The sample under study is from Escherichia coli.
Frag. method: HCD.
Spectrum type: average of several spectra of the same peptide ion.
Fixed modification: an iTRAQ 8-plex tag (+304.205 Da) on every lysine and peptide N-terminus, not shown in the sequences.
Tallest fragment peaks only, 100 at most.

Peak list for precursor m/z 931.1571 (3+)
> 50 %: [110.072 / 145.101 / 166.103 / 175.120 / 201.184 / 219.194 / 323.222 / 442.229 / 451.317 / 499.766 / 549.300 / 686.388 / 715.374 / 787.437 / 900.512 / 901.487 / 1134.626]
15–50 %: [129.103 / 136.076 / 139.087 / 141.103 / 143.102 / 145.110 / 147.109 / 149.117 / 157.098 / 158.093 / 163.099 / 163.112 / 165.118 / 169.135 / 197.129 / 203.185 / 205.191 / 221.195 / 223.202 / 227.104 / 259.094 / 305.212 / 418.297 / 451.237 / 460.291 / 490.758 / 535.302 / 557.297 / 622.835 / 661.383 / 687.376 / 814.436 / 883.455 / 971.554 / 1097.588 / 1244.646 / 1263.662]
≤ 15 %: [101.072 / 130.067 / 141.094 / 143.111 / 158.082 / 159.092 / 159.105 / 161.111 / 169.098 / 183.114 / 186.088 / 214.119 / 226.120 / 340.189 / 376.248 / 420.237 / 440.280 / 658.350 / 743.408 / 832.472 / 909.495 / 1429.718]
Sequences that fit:
1. HDTGVSPVFAGGVEYAITPEIATR | 0.99
Formula: C118[13C]7H195N32[15N]O39; Monoisotopic mass: 2790.4495 Da; Matched intensity: 56%; Bonds covered: 17 of 23; Taxon: Escherichia coli
Assignments: 110.072 -> imm. H, 129.103 -> GV-CO internal, 136.076 -> imm. Y, 157.098 -> GV internal, 158.093 -> y1-NH3, 169.135 -> PV-CO internal, 175.120 -> y1, 186.088 -> AGG internal, 197.129 -> PV internal, 214.119 -> GGV internal, 227.104 -> PE internal, 305.212 -> intact tag, 340.189 -> PEI internal, 442.229 -> b6-H2O(2+), 451.237 -> b6(2+), 460.291 -> y4, 490.758 -> b7-H2O(2+), 499.766 -> b7(2+), 549.300 -> b8(2+), 557.297 -> b2, 622.835 -> b9(2+), 658.350 -> b3, 686.388 -> y6, 687.376 -> a4, 715.374 -> b4, 787.437 -> y7, 814.436 -> b5, 883.455 -> b6-H2O, 900.512 -> y8, 901.487 -> b6, 971.554 -> y9, 1097.588 -> b8, 1134.626 -> y10, 1244.646 -> b9, 1263.662 -> y11, 1429.718 -> b12